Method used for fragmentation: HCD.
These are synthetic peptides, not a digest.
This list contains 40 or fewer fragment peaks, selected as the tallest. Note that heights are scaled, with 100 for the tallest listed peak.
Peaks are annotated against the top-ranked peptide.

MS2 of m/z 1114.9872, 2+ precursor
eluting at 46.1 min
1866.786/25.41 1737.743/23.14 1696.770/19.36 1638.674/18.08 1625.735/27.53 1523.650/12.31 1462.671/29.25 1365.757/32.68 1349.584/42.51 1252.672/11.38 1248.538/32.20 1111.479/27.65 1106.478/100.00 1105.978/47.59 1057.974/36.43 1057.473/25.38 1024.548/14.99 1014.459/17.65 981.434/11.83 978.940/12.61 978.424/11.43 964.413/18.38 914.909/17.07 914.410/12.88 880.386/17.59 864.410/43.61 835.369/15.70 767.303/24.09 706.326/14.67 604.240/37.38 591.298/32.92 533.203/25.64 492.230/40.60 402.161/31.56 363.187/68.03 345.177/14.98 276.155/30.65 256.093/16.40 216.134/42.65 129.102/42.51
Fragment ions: 276.155 -> y2 | 363.187 -> y3 | 492.230 -> y4 | 591.298 -> y5 | 706.326 -> y6 | 835.369 -> y7 | 964.413 -> y8 | 1111.479 -> y9 | 1248.538 -> y10 | 1349.584 -> y11 | 1462.671 -> y12 | 1625.735 -> y13 | 1696.770 -> y14 | 914.410 -> y15++ | 1057.473 -> y18++ | 402.161 -> b4 | 533.203 -> b5 | 604.240 -> b6 | 767.303 -> b7 | 880.386 -> b8 | 981.434 -> b9 | 1523.650 -> b13 | 1638.674 -> b14 | 1737.743 -> b15 | 1866.786 -> b16 | 345.177 -> y3-H2O | 256.093 -> b3-H2O | 1105.978 -> precursor-H2O++ | 1106.478 -> precursor-NH3++ | 216.134 -> int SK | 914.909 -> y15++ 13C | 1057.974 -> y18++ 13C
Possible sequences: {"DSAQMAYLTHFEEDVESKE": 0.99}
Formula: C95H141N23O37S; Explained intensity: 83%; Neutral mass: 2227.960 Da